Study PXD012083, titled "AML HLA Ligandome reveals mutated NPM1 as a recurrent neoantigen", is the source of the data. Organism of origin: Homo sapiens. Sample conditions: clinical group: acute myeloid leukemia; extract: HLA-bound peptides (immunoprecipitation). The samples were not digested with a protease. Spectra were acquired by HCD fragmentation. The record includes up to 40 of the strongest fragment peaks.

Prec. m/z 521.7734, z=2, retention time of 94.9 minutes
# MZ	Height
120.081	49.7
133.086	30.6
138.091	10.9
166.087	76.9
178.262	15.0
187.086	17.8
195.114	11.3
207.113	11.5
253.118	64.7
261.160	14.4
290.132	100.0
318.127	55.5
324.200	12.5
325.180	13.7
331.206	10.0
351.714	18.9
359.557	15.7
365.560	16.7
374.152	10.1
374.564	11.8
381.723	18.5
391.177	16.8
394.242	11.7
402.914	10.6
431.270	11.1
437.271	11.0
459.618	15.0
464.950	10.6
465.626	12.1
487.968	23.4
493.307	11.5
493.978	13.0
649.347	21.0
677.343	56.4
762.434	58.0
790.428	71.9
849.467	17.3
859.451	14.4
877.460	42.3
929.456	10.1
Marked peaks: {"imm. F": 120.081, "y1": 166.087, "y2": 253.118, "a5": 649.347, "b5": 677.343, "a6": 762.434, "b6": 790.428, "a7": 849.467, "b7-H2O": 859.451, "b7": 877.460, "y7": 929.456}
Putative IDs: {"LERMFLSF": "almost certain, 99%"}
Calculated monoisotopic mass: 1041.5317 Da
Intensity explained: 47%
Bond coverage: 4 of 7
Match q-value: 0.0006
Neutral mass: 1041.532 Da